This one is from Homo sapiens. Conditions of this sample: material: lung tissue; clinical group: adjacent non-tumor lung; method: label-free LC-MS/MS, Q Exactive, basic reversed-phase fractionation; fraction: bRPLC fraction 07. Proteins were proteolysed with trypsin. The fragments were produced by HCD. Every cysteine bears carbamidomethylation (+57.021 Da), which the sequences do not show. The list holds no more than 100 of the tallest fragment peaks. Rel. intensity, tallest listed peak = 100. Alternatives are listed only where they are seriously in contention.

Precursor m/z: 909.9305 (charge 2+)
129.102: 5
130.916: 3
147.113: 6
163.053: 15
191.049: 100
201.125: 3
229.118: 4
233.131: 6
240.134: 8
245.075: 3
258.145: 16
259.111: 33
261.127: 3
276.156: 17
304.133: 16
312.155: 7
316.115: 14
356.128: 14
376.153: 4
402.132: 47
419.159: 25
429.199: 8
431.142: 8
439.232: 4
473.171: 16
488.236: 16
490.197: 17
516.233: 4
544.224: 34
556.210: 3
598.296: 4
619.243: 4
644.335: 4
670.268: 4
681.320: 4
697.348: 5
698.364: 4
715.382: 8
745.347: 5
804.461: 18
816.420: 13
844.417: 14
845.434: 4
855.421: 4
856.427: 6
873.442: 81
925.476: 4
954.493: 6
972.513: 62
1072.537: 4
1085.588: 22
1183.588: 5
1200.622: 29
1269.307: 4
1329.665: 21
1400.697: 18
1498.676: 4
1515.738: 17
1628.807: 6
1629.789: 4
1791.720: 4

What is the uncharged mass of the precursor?
1817.846 Da. Working: subtract the proton mass 1.00728 from the m/z, then multiply by 2.

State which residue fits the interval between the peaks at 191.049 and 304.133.
Observed difference: 113.084. Matching residue: leucine or isoleucine (L/I). Residue mass: 113.084.

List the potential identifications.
{"[+43.0058]-M[+15.9949]LDAEDIVGTARPDEK": 0.99}

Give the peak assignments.
mz,ion
147.11,y1
276.16,y2
488.24,y4
644.34,y5
715.38,y6
816.42,y7
873.44,y8
972.51,y9
1085.59,y10
1200.62,y11
1329.67,y12
1400.70,y13
1515.74,y14
1628.81,y15
191.05,b1
304.13,b2
419.16,b3
490.20,b4
619.24,b5
129.10,y1-H2O
258.15,y2-H2O
954.49,y9-H2O
1183.59,y11-NH3
240.13,b2-CH4SO
670.27,b6-CH4SO
163.05,a1
201.13,int. LD-CO
229.12,int. LD
245.08,int. ED
316.12,int. DAE
429.20,int. LDAE
431.14,int. DAED

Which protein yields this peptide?
Alpha-actinin-1 (ACTN1, P12814), residues 221 to 236.

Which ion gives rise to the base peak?
m/z 191.049 corresponds to b1, i.e. the first residue (M), charge 1+.

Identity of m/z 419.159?
The m/z 419.159 peak is b3, meaning the first 3 residues (MLD), charge 1+.

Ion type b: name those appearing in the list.
b1, b2, b3, b4 and b5.